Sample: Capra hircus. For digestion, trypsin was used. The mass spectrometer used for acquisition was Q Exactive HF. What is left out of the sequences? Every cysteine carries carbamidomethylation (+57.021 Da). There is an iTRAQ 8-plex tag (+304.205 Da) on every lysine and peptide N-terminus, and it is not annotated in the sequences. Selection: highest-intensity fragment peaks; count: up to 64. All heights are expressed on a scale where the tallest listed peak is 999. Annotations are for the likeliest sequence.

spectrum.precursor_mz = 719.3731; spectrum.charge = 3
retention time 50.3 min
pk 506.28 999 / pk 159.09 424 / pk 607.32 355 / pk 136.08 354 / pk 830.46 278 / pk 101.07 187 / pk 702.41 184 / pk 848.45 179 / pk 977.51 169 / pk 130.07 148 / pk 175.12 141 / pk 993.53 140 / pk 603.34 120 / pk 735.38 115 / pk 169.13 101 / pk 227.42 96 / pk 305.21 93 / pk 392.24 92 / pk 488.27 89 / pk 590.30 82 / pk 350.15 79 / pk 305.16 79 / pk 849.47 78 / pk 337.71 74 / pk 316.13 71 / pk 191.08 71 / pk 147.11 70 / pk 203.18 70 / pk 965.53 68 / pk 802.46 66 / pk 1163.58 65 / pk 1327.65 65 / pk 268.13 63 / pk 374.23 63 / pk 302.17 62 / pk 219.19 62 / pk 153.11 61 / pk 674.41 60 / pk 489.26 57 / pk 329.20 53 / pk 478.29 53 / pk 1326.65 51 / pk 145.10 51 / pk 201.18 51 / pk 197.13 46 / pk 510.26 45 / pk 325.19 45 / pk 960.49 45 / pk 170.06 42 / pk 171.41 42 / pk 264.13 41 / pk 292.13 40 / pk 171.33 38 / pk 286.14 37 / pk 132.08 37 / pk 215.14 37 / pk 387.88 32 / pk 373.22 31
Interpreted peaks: 175.12: y1 | 510.26: y4 | 607.32: y5 | 735.38: y6 | 848.45: y7 | 977.51: y8 | 489.26: y8++ | 1163.58: y9 | 1326.65: y10 | 392.24: b1 | 506.28: b2 | 603.34: b3 | 702.41: b4 | 830.46: b5 | 993.53: b6 | 305.16: y2-NH3 | 590.30: y5-NH3 | 960.49: y8-NH3 | 488.27: b2-H2O | 478.29: a2 | 674.41: a4 | 965.53: a6 | 169.13: internal PV-CO | 197.13: internal PV | 264.13: internal QY-CO | 292.13: internal QY | 316.13: internal WE | 325.19: internal PVQ | 350.15: internal YW | 101.07: Imm-Q | 136.08: Imm-Y | 159.09: Imm-W | 1327.65: y10 13C
ID: SNPVQYWEIQPSTFR
Confidence: 99%
Calculated monoisotopic mass: 2155.1005 Da
Mass error: -1.4 ppm
Intensity explained: 76%
Bonds covered: 12 of 14
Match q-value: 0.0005
Protein's organism: Capra hircus
Measured neutral mass: 2155.097 Da
Residues whose order the peaks leave open: S12-F14